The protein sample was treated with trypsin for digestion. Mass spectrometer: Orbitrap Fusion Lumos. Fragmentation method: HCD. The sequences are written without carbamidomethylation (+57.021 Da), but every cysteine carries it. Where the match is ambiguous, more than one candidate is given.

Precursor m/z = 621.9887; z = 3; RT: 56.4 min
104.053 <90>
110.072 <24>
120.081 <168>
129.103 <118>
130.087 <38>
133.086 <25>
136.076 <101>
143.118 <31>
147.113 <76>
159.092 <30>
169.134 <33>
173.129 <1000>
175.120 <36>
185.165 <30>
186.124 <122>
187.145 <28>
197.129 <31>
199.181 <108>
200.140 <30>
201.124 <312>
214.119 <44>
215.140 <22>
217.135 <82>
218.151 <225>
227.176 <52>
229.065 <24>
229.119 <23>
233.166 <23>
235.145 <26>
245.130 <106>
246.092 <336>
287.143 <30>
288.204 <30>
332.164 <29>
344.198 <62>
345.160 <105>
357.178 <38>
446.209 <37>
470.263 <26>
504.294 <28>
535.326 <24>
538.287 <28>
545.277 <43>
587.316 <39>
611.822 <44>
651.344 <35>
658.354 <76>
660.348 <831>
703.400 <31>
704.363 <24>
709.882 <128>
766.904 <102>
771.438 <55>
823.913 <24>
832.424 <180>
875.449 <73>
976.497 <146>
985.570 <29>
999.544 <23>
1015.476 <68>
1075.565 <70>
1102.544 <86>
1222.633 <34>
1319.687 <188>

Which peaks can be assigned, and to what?
147.113: y1 +K | 218.151: y2 +A | 703.400: y6 | 875.449: y8 +GN[Deamidated] | 976.497: y9 +T | 1075.565: y10 +V | 538.287: y10 2+ | 1222.633: y11 +F | 611.822: y11 2+ | 1319.687: y12 +P | 660.348: y12 2+ | 709.882: y13 2+ +V | 766.904: y14 2+ +N | 832.424: y15 2+ +M | 201.124: b2 +SL | 332.164: b3 +M | 446.209: b4 +N | 545.277: b5 +V | 823.913: b15 2+ | 129.103: y1-H2O | 130.087: y1-NH3 | 200.140: y2-H2O | 651.344: y12-H2O 2+ | 173.129: a2 | 169.134: internal-VP-CO | 186.124: internal-NV-CO | 197.129: internal-VP | 214.119: internal-NV | 217.135: internal-PF-CO | 229.119: internal-LD | 245.130: internal-PF | 246.092: internal-MN | 344.198: internal-VPF | 345.160: internal-MNV | 104.053: immonium M | 120.081: immonium F

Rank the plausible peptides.
SLMNVPFVTGN[Deamidated]KELDAK (fairly high, 95%)

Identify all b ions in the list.
b2, b3, b4, b5 and b15.

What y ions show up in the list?
y1, y2, y6, y8, y9, y10, y11, y12, y13, y14 and y15.